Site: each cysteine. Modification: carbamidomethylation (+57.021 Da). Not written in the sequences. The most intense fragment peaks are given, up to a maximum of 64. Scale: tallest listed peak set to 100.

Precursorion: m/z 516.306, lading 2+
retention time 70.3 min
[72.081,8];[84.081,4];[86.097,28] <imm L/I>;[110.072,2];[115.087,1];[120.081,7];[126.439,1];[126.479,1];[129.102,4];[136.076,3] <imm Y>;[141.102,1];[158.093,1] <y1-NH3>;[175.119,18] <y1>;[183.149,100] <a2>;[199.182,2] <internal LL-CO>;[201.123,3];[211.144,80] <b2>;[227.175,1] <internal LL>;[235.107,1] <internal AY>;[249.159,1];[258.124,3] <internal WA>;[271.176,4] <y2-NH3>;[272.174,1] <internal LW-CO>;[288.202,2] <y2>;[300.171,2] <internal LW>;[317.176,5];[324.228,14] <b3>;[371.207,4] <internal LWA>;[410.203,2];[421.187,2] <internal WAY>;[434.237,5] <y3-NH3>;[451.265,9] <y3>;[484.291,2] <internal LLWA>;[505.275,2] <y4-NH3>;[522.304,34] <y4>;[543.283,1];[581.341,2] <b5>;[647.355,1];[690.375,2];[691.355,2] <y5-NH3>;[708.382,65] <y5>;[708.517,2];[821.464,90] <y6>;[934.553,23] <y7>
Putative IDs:
1. PLLWAYIR (confidence 99%)
PTMs: none
Formula: C52H78N12O10
Calculated monoisotopic mass: 1030.5964 Da
Species: Sordaria macrospora
Precursor neutral mass: 1030.597 Da

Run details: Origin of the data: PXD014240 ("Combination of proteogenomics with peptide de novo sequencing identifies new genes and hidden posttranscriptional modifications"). The sample derives from Sordaria macrospora. The sample: strain: R19027 (wild type); genotype: wild type; genome: PRJNA391581; material: mycelium; time: 7 days; medium: BMM liquid medium; method: trypsin digestion, pH 8. Digestion enzyme: trypsin.